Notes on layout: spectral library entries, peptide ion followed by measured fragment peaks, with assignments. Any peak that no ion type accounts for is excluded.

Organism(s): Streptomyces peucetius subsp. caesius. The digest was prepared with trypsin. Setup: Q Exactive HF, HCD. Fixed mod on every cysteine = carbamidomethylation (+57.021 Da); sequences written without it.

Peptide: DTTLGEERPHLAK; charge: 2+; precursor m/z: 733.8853
102.055 / 197 immonium E;
110.071 / 156 immonium H;
129.103 / 448 y(1)-H2O;
130.086 / 183 y(1)-NH3;
147.113 / 331 y(1);
189.087 / 126 a(2);
199.072 / 254 b(2)-H2O;
217.082 / 133 b(2);
218.150 / 354 y(2);
300.119 / 999 b(3)-H2O;
318.129 / 178 b(3);
331.235 / 176 y(3);
565.344 / 151 y(5);
568.770 / 259 b(10)++;
660.833 / 149 b(12)++;
676.361 / 173 y(12)++;
724.874 / 150 precursor-H2O++;
850.487 / 219 y(7);
902.418 / 146 b(8);
1019.521 / 126 y(9)-NH3;
1036.557 / 865 y(9);
1136.530 / 208 b(10);
1149.630 / 250 y(10)
Confidence: confident

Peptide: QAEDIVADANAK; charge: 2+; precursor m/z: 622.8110
86.097 / 485 immonium L/I;
101.071 / 218 a(1);
102.055 / 236 immonium E;
129.103 / 363 y(1)-H2O;
130.087 / 214 y(1)-NH3;
147.113 / 299 y(1);
172.108 / 441 a(2);
182.093 / 361 b(2)-H2O;
183.077 / 388 b(2)-NH3;
200.103 / 224 b(2);
201.123 / 238 y(2)-NH3;
218.150 / 247 y(2);
227.066 / 102 int ED-H2O;
245.077 / 359 int ED;
286.143 / 85 y(6)-H2O++;
311.135 / 177 b(3)-H2O;
312.118 / 342 b(3)-NH3;
315.167 / 134 y(3)-NH3;
329.147 / 102 b(3);
332.194 / 216 y(3);
403.230 / 623 y(4);
426.160 / 539 b(4)-H2O;
427.147 / 616 b(4)-NH3;
444.176 / 83 b(4);
518.258 / 270 y(5);
539.244 / 190 b(5)-H2O;
540.230 / 102 b(5)-NH3;
589.293 / 843 y(6);
613.804 / 582 precursor-H2O++;
688.363 / 999 y(7);
801.442 / 223 y(8);
824.373 / 250 b(8)-H2O;
895.411 / 101 b(9)-H2O;
916.470 / 267 y(9);
1045.508 / 221 y(10);
1116.562 / 87 y(11)
Confidence: confident